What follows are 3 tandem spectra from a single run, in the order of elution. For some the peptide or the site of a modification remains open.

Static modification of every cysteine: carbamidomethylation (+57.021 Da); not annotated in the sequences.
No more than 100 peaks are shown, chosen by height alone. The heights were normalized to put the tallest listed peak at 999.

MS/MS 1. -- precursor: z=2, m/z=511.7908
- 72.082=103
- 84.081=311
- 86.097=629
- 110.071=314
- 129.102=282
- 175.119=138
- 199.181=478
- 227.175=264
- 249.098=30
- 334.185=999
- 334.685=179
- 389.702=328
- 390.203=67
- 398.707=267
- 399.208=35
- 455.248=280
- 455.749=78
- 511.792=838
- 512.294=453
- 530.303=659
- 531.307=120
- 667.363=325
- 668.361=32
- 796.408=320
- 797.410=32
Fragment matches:
72.082: Imm-V
86.097: Imm-L/I
110.071: Imm-H
175.119: y1
199.181: a2
227.175: b2
334.185: y6++
334.685: y6++ iso1
389.702: y7-H2O++
390.203: y7-H2O++ iso1
398.707: y7++
399.208: y7++ iso1
455.248: y8++
455.749: y8++ iso1
511.792: p++
512.294: p++ iso1
530.303: y5
531.307: y5 iso1
667.363: y6
668.361: y6 iso1
796.408: y7
797.410: y7 iso1
Possible sequences:
#1 LLEHGAQVR [highly likely, 95%]
Backbone bonds with an ion: 5 of 8; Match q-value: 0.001

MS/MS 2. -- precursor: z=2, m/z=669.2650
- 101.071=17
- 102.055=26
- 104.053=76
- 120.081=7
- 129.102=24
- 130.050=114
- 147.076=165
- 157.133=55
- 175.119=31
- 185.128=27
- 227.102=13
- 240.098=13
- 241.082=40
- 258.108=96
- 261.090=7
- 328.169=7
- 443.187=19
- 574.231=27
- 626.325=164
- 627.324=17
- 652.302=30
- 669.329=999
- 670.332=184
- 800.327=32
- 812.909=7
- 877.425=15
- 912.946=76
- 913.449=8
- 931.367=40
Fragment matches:
101.071: Imm-Q
102.055: Imm-E
104.053: Imm-M
130.050: y1-NH3
147.076: y1
227.102: internal PE
258.108: y2-H2O
261.090: internal EM
328.169: b3
574.231: b5
800.327: b7
931.367: b8
Possible sequences:
#1 MPVMDPEMMEQ [highly likely, 90%]
Backbone bonds with an ion: 5 of 10; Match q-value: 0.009

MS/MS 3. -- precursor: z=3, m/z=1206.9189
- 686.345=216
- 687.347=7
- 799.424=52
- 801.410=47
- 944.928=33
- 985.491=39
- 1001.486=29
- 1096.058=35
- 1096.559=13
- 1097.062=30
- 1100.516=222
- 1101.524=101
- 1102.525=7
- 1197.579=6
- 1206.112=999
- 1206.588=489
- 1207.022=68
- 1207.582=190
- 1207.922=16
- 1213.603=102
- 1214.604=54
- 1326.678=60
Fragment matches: -
Possible sequences: unidentified

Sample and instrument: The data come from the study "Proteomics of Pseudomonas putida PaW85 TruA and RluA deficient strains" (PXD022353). Organism of origin: Pseudomonas putida KT2440. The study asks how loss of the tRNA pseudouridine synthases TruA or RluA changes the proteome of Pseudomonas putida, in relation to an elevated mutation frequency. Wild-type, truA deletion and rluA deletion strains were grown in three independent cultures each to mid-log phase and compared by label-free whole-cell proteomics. The sample: strain: PaW85 (KT2440 isogenic); material: whole cells; genotype: rluA deletion; medium: M9 glucose + casamino acids; time: mid-log phase. enzyme=trypsin. Acquired on LTQ Orbitrap XL.